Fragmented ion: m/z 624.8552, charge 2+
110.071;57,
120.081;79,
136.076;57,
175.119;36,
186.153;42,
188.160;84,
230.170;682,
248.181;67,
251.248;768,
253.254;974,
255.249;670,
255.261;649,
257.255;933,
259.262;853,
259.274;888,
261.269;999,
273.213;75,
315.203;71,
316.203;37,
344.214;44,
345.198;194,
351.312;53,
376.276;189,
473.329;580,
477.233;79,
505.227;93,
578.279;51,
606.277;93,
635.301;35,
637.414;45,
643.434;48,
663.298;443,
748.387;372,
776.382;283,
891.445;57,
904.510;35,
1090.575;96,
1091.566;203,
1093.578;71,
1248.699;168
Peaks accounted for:
mz,ion
230.17,intact tag
345.20,b1
376.28,y1
473.33,y2
477.23,a2
505.23,b2
578.28,a3
606.28,b3
635.30,a4
643.43,y4
663.30,b4
748.39,a5
776.38,b5
904.51,y6
1248.70,p
Potential peptides:
  (+229.16)-DC(+57.02)TGLPK(+229.16) (prob. 99%)
Modified residues: a TMT 6/10/11-plex tag on the N-terminus, carbamidomethylation on C2 and a TMT 6/10/11-plex tag on K7; Molecular formula: C48[13C]8H95N11[15N]2O16S; Calculated mass: 1247.6950 Da; Precursor error: +0.7 ppm; Explained intensity: 30%; Bond coverage: 6 of 6; Neutral mass: 1247.696 Da

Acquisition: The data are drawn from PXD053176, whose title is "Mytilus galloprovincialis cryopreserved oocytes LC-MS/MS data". This one is from Mytilus galloprovincialis. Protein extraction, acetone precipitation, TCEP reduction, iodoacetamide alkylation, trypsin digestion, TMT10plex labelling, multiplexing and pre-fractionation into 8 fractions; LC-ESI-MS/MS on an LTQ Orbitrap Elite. Protein cleavage by trypsin. Instrument of acquisition: LTQ Orbitrap Elite.